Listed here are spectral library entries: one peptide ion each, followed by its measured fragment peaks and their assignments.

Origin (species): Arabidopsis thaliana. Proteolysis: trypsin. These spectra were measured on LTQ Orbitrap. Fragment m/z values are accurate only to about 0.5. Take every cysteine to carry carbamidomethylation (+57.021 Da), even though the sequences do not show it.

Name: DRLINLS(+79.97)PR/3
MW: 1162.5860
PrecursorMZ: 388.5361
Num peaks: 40
228.06 46
235.69 153
249.66 114 b4++
272.25 314 y2+ or b2+
273.26 44
276.62 223 y4++
297.63 32
298.35 42
306.92 201 b5++
325.25 56
325.87 42
333.60 420 y5++
349.41 100
350.46 999 y8+++
352.37 36
354.85 60
356.12 420 precursor-H3PO4+++
357.15 49
363.34 201 b6++
369.53 59
370.17 77
371.31 234
375.23 118
377.00 55
379.08 45
382.58 58
397.87 54
437.92 33
439.25 266 y3+
454.37 36 y4-H3PO4+
498.19 361 b4+
499.40 72
552.26 348 y4+
553.36 48 y4+ 13C
560.35 71
612.52 165 b5+
613.41 52 b5+ 13C
649.24 111
666.25 290 y5+
667.32 62 y5+ 13C
Conf.: firm